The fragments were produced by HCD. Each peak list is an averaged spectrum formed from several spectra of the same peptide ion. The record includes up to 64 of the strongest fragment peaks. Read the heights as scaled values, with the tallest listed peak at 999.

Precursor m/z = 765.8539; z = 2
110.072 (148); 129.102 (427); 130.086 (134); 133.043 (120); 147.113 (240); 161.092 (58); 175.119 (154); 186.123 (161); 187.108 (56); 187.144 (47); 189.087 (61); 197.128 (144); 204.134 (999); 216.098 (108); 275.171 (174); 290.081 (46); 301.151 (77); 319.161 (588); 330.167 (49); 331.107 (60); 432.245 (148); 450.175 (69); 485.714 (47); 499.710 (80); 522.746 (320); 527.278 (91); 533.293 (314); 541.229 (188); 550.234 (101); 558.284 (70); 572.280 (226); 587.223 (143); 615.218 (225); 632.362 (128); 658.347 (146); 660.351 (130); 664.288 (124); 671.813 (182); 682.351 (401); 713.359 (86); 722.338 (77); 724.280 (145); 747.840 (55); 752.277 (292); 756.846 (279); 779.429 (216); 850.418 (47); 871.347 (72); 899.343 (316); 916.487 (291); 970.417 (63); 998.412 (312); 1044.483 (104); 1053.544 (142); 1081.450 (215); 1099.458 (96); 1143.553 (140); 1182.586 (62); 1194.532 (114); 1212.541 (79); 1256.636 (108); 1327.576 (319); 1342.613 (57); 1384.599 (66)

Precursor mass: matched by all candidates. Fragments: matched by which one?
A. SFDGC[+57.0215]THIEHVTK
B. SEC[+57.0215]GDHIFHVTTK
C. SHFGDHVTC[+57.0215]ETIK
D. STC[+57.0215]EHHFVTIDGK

D

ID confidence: 99%
Ions assigned: 147.11 is y1, 204.13 is y2, 319.16 is y3, 432.25 is y4, 533.29 is y5, 632.36 is y6, 779.43 is y7, 916.49 is y8, 1053.54 is y9, 527.28 is y9++, 1182.59 is y10, 1342.61 is y11, 671.81 is y11++, 722.34 is y12++, 189.09 is b2, 615.22 is b5, 752.28 is b6, 899.34 is b7, 450.18 is b7++, 998.41 is b8, 499.71 is b8++, 1099.46 is b9, 550.23 is b9++, 1212.54 is b10, 1327.58 is b11, 664.29 is b11++, 1384.60 is b12, 129.10 is y1-H2O, 130.09 is y1-NH3, 186.12 is y2-H2O, 187.11 is y2-NH3, 301.15 is y3-H2O, 331.11 is b3-H2O, 1081.45 is b9-H2O, 541.23 is b9-H2O++, 1194.53 is b10-H2O, 161.09 is a2, 587.22 is a5, 724.28 is a6, 871.35 is a7, 970.42 is a8, 756.85 is precursor-H2O++, 290.08 is internal-C[+57.0215]E, 330.17 is internal-TID, 110.07 is H immonium, 133.04 is C(cam) immonium